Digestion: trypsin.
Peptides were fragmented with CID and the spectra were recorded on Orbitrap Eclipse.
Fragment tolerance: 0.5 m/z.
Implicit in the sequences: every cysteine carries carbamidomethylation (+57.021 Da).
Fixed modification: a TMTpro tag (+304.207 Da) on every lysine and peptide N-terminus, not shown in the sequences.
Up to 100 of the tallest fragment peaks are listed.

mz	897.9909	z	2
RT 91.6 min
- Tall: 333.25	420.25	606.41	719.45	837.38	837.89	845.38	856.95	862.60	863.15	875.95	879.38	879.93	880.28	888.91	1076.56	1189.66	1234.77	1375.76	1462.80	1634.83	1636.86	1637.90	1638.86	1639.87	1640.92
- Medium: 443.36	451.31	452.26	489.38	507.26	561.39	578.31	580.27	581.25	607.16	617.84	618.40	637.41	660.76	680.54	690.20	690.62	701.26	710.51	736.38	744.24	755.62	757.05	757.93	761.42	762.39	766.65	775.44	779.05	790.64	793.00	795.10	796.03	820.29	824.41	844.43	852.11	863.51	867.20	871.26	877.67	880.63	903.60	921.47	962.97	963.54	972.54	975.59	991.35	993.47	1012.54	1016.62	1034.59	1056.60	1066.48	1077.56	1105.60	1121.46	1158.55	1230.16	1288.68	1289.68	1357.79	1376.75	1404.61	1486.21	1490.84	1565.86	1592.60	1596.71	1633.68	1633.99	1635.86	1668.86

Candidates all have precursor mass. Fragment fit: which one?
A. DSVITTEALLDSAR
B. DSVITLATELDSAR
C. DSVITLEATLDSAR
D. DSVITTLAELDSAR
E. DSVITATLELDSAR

The answer is D.

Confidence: secure, 99%
Fragment assignments: [(333.25, "y3"), (420.25, "b1"), (489.38, "b2-H2O"), (507.26, "b2"), (561.39, "y5"), (578.31, "a3"), (606.41, "b3"), (719.45, "b4"), (761.42, "y7"), (762.39, "y7 iso1"), (888.91, "precursor-H2O++"), (903.60, "b6-H2O"), (921.47, "b6"), (975.59, "y9"), (1016.62, "b7-H2O"), (1034.59, "b7"), (1076.56, "y10"), (1077.56, "y10 iso1"), (1105.60, "b8"), (1189.66, "y11"), (1234.77, "b9"), (1288.68, "y12"), (1289.68, "y12 iso1"), (1357.79, "y13-H2O"), (1375.76, "y13"), (1376.75, "y13 iso1"), (1462.80, "b11")]